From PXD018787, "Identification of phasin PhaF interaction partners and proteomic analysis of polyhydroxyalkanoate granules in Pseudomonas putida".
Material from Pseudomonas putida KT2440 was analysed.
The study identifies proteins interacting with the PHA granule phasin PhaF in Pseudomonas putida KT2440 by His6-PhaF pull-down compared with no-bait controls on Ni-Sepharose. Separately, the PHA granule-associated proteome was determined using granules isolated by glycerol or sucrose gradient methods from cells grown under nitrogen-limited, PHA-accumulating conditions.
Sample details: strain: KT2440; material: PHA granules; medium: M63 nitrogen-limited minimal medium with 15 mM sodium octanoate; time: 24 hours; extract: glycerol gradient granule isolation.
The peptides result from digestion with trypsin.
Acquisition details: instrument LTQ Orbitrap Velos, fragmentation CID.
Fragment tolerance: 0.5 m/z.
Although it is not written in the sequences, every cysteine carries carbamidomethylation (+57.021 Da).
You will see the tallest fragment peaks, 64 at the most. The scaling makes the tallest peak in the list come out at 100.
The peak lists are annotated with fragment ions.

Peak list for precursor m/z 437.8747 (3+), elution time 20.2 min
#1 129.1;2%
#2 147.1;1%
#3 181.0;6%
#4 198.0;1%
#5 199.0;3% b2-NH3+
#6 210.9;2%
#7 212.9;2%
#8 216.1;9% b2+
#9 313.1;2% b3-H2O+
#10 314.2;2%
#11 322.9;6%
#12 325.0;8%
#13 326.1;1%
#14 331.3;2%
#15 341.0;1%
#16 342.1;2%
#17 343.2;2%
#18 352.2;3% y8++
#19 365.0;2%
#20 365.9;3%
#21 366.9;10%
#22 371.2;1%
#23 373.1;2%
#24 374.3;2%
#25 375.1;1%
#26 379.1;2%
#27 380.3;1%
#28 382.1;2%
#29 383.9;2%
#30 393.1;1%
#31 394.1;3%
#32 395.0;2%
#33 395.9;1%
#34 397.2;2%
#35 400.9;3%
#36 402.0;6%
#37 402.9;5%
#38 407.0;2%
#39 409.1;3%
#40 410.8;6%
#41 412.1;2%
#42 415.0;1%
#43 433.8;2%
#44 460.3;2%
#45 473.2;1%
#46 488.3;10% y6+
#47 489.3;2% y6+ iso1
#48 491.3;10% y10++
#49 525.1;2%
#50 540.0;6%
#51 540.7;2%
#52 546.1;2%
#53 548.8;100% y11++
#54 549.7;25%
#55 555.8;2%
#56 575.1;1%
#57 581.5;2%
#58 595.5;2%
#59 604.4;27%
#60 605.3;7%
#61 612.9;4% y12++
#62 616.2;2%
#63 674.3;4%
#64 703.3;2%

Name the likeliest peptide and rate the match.
  SQDDYSKGGGAVK [99%]

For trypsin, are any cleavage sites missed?
Missed cleavages: 1; C-terminal to K7.

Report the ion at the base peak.
The identity of the m/z 548.8 peak is y11++: the last 11 residues (DDYSKGGGAVK), charge 2+.

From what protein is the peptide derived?
Basic-amino-acid specific porin OprD (oprD, Q88NK1), residues 115 to 127.